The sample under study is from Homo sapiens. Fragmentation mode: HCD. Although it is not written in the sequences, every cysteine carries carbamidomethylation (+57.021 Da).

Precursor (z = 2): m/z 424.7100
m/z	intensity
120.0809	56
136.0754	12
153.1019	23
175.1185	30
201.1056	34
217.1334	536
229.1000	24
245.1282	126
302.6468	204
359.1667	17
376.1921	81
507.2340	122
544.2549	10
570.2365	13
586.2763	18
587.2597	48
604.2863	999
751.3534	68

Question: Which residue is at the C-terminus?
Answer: It is arginine (R).

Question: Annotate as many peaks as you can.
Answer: 175.1185 y1, 376.1921 y3, 507.2340 y4, 604.2863 y5, 302.6468 y5^2+, 751.3534 y6, 245.1282 b2, 359.1667 y3-17, 586.2763 y5-18, 587.2597 y5-17, 217.1334 a2, 201.1056 int PM-28, 229.1000 int PM, 120.0809 Imm-F

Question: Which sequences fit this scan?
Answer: PFPMSNR 0.90

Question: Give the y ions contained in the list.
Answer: y1, y3, y4, y5 and y6.

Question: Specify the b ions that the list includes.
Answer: b2.

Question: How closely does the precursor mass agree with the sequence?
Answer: The error is +5.2 ppm, given a calculated m/z of 424.7078.